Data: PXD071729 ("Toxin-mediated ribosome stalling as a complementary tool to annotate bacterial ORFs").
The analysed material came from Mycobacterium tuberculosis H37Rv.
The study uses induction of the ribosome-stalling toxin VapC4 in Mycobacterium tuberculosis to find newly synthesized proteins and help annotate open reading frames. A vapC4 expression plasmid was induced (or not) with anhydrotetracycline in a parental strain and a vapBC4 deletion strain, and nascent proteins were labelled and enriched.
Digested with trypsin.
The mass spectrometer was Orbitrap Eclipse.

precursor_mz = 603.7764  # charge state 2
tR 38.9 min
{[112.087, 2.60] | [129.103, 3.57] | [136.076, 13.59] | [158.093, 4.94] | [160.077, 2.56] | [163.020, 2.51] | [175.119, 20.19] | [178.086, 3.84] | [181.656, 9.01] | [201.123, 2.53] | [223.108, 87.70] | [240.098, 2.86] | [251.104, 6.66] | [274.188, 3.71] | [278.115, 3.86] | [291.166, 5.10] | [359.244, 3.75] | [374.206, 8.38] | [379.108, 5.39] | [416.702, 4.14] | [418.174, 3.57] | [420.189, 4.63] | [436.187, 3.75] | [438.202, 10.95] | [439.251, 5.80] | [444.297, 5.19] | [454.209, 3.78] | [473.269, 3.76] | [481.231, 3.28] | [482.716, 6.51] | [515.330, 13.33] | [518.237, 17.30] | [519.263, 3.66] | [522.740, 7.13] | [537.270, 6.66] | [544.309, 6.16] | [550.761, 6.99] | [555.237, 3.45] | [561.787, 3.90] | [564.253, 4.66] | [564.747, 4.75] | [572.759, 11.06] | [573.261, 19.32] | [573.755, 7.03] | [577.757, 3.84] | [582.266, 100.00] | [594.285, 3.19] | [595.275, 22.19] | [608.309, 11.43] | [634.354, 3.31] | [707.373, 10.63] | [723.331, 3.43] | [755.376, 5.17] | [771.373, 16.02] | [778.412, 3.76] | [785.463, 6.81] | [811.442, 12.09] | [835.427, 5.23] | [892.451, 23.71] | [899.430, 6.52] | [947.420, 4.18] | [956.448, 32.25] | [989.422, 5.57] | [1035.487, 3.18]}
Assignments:
291.166	y3
438.202	y4
537.270	y5
608.309	y6
771.373	y7
899.430	y9
956.448	y10
251.104	b2
436.187	b5
129.103	y1-H2O
374.206	y4-CH4SO
420.189	y4-H2O
473.269	y5-CH4SO
519.263	y5-H2O
544.309	y6-CH4SO
707.373	y7-CH4SO
778.412	y8-CH4SO
835.427	y9-CH4SO
892.451	y10-CH4SO
418.174	b5-H2O
223.108	a2
278.115	int YGG
136.076	Imm-Y
Hits:
#1 SYGGAYAVM[Oxidation]GSK 0.99
Mods: oxidation on M9 | Elemental formula: C52H79N13O18S | Calculated monoisotopic mass: 1205.5387 Da | Precursor mass error: -0.4 ppm | Cleavages seen: 7 of 11 | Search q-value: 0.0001 | Protein match: Biotin-dependent long chain acyl-coenzyme A carboxylase beta4 subunit (accD4, O53578) | Position in protein: 407-418 | Taxon: Mycobacterium tuberculosis | Measured neutral mass: 1205.538 Da | Order not fixed by the main ion series: S1-Y2, G4-A5, G10-K12